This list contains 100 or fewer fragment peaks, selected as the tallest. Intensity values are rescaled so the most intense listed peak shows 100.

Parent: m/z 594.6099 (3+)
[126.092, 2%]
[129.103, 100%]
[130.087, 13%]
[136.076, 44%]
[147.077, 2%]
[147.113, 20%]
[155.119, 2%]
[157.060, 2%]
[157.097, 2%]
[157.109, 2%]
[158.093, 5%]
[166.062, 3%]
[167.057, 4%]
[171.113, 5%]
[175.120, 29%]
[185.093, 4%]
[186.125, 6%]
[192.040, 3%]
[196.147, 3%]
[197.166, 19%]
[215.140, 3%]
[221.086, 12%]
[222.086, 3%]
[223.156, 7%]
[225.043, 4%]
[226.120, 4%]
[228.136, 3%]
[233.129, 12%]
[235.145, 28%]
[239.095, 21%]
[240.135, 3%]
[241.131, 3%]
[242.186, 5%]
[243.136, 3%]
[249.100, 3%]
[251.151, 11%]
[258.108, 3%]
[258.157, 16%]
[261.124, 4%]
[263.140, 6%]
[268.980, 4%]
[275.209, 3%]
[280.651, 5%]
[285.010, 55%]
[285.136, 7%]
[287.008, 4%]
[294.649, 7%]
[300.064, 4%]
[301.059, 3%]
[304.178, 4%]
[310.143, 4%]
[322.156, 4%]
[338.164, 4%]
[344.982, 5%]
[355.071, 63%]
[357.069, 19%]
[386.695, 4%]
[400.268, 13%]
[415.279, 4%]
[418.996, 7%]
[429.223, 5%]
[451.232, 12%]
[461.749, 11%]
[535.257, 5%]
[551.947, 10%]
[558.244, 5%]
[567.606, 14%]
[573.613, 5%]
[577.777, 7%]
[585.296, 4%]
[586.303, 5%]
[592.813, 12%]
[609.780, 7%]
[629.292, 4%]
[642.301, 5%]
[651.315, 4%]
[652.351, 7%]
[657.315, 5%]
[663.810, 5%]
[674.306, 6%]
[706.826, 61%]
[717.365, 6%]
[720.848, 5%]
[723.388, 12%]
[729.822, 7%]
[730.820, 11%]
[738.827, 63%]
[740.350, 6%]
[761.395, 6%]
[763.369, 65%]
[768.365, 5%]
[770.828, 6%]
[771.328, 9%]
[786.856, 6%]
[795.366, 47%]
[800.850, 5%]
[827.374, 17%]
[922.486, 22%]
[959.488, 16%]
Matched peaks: no ion series assigned
Peptide call: unknown
Neutral mass: 1780.808 Da

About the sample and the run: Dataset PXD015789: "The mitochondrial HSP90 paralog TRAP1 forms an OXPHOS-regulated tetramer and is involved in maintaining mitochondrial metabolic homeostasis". The sample analysed here came from Homo sapiens. Recorded for this sample: strain: HEK293T; material: mitochondrial lysate pull-down; treatment: bait: TRAP1 E115A/R402A (low ATPase). Digested with trypsin. Fragmentation: HCD; instrument: Q Exactive.